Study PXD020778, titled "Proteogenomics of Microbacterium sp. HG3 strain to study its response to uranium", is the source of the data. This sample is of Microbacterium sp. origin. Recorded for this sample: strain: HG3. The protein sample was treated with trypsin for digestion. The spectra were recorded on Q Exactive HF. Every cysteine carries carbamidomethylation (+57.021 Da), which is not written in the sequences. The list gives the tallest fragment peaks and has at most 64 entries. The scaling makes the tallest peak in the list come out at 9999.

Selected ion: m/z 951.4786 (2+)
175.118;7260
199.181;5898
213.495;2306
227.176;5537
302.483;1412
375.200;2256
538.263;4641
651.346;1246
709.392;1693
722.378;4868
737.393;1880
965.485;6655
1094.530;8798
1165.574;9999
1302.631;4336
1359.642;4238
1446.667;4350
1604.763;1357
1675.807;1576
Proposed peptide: LLAGTSGHAEGWALYAER, probability 99%
Modifications: none
Precursor error: -0.3 ppm
Intensity explained: 93%
Bonds covered: 13 of 17
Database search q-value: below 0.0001
Observed mass: 1900.943 Da
Labelled peaks: 175.118 (y1), 199.181 (a2), 227.176 (b2), 375.200 (y3), 538.263 (y4), 651.346 (y5), 722.378 (y6), 737.393 (b8), 965.485 (y8), 1094.530 (y9), 1165.574 (y10), 1302.631 (y11), 1359.642 (y12), 1446.667 (y13), 1604.763 (y15), 1675.807 (y16)